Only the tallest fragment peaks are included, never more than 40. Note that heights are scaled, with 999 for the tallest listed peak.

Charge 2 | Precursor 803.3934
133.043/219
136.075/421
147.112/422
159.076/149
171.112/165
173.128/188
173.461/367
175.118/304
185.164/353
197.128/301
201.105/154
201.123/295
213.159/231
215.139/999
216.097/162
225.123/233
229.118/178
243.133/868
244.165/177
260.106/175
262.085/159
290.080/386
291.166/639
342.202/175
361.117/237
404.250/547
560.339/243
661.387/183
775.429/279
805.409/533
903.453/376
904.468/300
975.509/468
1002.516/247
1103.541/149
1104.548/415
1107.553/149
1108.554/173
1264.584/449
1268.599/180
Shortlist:
1. ELVC(cam)EAQ(deam)NTGVIGSK (confidence 95%)
Mods: carbamidomethylation on C4 and deamidation on Q7
Molecular formula: C66H112N18O26S
Calculated monoisotopic mass: 1604.7716 Da
Matched intensity: 67%
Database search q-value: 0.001
Measured neutral mass: 1604.772 Da
Stretches of unproven order: E1-L2, G10-V11, G13-S14
Assigned peaks:
immonium C(cam)	133.04
y1	147.11
internal TG	159.08
internal IG	171.11
internal LV-CO	185.16
internal LV	213.16
a2	215.14
internal NT	216.10
b2-H2O	225.12
b2	243.13
internal VC(cam)	260.11
internal C(cam)E-CO	262.09
internal C(cam)E	290.08
y3	291.17
b3	342.20
internal C(cam)EA	361.12
y4	404.25
y6	560.34
y7	661.39
y8	775.43
y9	904.47
y10	975.51
y11	1104.55
y12	1264.58

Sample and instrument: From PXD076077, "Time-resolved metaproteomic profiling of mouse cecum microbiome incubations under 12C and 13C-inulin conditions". The protease used was trypsin. Spectra were acquired by HCD fragmentation; the instrument was Orbitrap Fusion.